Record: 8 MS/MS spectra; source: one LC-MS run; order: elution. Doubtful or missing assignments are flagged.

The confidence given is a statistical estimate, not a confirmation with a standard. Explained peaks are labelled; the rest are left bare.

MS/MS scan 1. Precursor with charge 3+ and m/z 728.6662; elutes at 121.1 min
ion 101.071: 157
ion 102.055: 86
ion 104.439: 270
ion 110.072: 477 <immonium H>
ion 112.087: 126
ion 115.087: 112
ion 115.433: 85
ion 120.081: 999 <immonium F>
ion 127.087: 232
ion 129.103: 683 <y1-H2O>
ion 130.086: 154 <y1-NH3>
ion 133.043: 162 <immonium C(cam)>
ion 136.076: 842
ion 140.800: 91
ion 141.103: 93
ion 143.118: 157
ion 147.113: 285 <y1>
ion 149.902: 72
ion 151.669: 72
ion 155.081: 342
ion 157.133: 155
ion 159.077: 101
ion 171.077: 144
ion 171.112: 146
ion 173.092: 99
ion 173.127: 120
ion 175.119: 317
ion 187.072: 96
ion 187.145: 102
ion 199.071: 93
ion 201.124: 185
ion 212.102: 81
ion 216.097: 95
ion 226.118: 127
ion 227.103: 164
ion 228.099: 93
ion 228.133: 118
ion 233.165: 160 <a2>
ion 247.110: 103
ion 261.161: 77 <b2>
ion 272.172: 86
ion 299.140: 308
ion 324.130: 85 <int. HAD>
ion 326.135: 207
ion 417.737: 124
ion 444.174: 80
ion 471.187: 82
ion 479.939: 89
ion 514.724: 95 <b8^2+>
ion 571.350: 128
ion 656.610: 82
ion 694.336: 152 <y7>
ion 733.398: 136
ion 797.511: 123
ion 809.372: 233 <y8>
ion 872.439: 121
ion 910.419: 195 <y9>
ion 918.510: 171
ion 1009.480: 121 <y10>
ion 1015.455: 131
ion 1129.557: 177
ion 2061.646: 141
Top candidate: IFHADHC[Carbamidomethyl]FFVTN[Deamidated]GTSTSNK
Match probability: 0.90
Other candidates: n/a
Protein's organism: Bordetella bronchiseptica; Order taken from the database: I1-F2, H3-F8, G13-N18

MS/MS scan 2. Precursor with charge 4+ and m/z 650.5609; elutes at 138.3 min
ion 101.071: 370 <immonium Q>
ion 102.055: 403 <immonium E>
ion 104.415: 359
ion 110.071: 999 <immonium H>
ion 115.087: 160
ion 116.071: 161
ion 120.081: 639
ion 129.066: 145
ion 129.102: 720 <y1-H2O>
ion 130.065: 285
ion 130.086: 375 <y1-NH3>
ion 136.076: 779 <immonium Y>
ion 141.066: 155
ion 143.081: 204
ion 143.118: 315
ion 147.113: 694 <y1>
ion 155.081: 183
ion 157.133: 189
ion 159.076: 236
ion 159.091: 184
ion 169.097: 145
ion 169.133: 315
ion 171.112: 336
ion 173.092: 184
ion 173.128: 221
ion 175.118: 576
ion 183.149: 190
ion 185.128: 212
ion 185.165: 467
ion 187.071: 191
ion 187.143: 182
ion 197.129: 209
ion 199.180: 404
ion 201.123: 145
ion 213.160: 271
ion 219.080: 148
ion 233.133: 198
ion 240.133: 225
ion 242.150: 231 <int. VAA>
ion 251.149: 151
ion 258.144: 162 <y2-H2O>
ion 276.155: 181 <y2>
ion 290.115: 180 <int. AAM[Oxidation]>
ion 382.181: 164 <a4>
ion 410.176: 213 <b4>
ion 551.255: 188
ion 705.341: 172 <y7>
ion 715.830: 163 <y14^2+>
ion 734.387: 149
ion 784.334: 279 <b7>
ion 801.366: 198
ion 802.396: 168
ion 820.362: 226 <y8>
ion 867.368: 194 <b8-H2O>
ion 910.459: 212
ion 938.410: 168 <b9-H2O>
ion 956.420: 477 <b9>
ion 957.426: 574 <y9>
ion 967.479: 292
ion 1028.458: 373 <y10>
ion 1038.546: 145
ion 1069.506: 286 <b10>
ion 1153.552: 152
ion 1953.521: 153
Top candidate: SGQHPYNTALVAAM[Oxidation]IAHDGAEATEK with an M+1 precursor
Match probability: 0.90
Other candidates: n/a
Protein's organism: Bordetella bronchiseptica; Order taken from the database: S1-H4, P5-N7, T8-A9, A12-I15, G19-T23

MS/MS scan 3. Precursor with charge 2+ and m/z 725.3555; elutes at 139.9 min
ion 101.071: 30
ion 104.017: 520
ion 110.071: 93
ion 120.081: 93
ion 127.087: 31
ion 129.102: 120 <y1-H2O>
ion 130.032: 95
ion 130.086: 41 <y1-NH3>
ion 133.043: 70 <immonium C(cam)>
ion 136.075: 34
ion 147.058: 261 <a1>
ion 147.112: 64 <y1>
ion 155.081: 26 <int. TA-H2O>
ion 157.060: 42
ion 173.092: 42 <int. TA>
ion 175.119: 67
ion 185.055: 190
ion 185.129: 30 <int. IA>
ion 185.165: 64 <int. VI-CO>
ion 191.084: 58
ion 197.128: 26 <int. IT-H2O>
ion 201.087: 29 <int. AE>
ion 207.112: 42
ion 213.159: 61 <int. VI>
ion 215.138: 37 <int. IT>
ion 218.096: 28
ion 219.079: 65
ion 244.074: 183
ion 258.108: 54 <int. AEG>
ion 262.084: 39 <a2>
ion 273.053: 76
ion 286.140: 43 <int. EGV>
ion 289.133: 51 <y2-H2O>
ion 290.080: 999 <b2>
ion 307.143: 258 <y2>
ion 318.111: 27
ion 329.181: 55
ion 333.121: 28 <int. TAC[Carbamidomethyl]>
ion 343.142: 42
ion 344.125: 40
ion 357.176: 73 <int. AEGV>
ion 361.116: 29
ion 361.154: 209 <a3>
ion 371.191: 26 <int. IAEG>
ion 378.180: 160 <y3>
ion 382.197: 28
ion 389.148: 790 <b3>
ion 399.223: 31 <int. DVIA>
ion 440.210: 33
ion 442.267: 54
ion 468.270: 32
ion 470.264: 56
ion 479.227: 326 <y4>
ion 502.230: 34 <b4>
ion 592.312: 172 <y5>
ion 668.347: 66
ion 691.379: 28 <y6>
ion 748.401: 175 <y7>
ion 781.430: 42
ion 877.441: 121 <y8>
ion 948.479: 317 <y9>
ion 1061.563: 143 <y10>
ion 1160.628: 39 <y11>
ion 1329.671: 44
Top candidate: C[Propionamide]DVIAEGVITAC[Carbamidomethyl]K
Match probability: 0.70
Other candidates: n/a

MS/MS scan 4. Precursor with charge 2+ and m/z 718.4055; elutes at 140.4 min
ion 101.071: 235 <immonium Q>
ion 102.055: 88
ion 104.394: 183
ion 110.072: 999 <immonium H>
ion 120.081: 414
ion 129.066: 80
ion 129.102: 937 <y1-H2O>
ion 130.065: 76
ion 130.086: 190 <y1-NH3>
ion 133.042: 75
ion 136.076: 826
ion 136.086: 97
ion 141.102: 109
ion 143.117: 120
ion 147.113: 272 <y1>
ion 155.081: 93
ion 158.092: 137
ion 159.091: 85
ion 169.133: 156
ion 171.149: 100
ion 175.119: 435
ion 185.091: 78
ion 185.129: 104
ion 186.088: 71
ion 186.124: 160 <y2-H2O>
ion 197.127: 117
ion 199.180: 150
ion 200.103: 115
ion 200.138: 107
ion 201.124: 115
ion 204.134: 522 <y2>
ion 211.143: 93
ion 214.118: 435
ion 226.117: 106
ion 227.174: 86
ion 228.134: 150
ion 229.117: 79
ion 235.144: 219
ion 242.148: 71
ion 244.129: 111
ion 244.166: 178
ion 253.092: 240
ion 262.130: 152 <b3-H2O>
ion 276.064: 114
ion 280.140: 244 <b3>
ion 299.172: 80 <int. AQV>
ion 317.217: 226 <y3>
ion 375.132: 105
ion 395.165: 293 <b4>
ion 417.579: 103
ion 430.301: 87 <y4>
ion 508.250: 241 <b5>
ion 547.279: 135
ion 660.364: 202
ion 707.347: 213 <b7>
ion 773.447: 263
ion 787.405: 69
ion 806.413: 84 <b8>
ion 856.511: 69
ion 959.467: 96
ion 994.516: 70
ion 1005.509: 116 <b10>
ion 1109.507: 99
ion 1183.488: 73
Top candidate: AAHDLAQVQALIGK with an M+1 precursor
Match probability: 0.99
Other candidates: n/a
Protein's organism: Bordetella bronchiseptica; Order taken from the database: A1-H3, A6-Q7, Q9-A10

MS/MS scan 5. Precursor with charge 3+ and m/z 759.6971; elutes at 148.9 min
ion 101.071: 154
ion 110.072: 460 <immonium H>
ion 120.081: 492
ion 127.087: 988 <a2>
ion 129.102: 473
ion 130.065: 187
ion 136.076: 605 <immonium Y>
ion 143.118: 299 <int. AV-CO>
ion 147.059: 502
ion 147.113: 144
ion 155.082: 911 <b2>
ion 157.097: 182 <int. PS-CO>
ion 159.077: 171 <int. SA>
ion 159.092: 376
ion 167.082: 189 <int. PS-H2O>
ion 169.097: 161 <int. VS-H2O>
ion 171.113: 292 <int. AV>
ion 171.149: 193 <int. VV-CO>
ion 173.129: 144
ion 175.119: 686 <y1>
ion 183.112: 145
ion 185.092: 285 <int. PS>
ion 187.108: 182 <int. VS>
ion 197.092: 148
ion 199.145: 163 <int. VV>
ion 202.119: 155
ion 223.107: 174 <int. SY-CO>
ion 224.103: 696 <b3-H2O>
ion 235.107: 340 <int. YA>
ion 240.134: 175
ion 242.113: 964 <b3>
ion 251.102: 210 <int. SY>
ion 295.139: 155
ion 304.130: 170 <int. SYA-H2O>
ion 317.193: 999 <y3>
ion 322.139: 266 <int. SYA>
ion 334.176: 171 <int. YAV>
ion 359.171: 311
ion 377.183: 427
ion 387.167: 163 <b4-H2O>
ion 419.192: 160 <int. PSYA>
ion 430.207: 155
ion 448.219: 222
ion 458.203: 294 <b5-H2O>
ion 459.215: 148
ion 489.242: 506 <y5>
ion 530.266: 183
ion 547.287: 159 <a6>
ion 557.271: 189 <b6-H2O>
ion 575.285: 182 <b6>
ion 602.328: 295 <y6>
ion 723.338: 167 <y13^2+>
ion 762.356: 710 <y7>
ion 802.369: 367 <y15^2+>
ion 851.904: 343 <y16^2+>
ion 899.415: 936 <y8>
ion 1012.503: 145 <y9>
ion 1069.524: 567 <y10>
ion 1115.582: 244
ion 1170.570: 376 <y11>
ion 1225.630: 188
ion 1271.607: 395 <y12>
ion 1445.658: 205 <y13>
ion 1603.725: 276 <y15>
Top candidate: GPSYAVVSAC[Propionamide]TTGLHC[Carbamidomethyl]IGDAAR
Match probability: 0.75
Other candidates: n/a

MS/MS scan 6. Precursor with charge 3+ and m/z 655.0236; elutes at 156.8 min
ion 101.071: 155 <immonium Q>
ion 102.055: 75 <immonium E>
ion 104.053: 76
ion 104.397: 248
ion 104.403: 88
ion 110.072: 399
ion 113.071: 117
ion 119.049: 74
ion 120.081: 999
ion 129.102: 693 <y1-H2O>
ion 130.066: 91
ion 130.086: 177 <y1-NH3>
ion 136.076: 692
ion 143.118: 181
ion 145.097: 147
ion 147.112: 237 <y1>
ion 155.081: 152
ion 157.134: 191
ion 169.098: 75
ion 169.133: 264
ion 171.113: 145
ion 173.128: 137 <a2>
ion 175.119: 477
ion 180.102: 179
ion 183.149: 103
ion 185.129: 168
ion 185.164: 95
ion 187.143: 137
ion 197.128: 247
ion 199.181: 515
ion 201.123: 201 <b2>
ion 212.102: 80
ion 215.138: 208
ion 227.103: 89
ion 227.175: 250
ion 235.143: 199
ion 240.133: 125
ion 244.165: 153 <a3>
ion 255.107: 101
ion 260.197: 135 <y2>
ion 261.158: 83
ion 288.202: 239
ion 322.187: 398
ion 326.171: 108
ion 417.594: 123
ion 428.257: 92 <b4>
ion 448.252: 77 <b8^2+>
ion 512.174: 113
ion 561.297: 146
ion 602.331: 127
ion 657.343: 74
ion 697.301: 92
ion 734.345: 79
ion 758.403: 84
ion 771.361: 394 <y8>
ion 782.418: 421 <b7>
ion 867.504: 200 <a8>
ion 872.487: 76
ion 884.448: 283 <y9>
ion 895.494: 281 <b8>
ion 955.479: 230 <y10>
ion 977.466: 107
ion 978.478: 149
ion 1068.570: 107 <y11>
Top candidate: LSARPEQIIAIGDGAND[Dehydrated]LK
Match probability: 0.45
Other candidates: LSARPEQIIAIGD[Dehydrated]GANDLK 0.40
Same sequence; the site is what is uncertain.
Protein's organism: Bordetella bronchiseptica

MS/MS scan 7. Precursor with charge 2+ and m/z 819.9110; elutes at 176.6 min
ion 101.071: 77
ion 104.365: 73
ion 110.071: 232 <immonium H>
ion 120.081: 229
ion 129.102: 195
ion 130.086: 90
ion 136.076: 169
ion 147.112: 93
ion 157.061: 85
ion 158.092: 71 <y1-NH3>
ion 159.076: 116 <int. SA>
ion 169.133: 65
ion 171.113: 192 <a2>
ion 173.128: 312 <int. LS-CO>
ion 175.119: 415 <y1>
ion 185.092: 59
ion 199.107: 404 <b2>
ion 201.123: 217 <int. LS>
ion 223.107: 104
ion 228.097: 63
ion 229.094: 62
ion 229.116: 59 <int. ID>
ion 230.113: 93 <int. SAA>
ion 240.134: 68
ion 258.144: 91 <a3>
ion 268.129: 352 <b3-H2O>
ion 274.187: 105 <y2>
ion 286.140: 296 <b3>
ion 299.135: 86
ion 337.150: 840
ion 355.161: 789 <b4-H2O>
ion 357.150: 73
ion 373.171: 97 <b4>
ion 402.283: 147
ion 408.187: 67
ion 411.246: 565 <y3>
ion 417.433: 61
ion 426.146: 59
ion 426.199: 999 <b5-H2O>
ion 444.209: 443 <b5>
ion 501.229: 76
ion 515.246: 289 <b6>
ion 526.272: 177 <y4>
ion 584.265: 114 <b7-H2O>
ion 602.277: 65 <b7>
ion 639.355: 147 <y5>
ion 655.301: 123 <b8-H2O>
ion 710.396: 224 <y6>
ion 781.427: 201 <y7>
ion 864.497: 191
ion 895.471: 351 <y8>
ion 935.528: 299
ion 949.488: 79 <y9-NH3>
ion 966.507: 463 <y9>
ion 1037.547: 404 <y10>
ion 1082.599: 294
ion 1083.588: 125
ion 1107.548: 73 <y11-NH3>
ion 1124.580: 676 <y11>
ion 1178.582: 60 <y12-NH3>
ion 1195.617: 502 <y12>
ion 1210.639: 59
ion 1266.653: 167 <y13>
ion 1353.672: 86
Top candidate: [Formyl]-GLSSAASAANAAIDHVR
Match probability: 0.90
Other candidates: n/a
Protein's organism: Bordetella bronchiseptica; Order taken from the database: G1-L2

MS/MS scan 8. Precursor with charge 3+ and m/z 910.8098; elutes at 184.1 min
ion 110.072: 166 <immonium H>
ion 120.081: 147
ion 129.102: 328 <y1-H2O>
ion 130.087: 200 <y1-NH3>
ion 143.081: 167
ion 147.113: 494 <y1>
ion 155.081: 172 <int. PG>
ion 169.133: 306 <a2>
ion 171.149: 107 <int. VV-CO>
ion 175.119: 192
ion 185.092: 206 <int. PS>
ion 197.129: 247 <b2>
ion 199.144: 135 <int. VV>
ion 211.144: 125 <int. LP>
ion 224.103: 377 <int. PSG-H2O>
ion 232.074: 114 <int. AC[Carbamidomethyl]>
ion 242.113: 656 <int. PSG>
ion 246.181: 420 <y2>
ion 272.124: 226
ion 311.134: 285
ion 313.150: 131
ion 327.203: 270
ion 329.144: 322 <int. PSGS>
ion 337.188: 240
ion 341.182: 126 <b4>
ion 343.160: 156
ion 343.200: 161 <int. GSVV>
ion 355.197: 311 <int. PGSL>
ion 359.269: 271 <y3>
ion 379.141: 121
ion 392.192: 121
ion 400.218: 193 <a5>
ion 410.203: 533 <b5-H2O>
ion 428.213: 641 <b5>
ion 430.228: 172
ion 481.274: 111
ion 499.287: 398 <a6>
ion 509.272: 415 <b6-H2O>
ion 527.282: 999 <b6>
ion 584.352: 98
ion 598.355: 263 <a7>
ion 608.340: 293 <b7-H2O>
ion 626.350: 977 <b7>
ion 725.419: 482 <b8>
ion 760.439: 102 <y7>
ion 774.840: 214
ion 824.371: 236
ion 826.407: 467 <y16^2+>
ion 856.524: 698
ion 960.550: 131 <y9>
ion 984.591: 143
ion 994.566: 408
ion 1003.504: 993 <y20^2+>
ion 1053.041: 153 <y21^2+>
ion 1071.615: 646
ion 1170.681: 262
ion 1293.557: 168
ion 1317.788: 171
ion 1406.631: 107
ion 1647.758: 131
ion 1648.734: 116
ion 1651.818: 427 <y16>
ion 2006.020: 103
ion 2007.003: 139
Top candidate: VPSGSVVVPGSLPSED[Dehydrated]GSHSLAC[Carbamidomethyl]AVIVK
Match probability: 0.25
Other candidates: VPSGSVVVPGSLPSE[Dehydrated]DGSHSLAC[Carbamidomethyl]AVIVK 0.05
Same sequence; the site is what is uncertain.

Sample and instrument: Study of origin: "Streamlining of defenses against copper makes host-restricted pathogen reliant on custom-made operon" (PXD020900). Species: Bordetella bronchiseptica. Digestion was done with trypsin. Instrument | Q Exactive.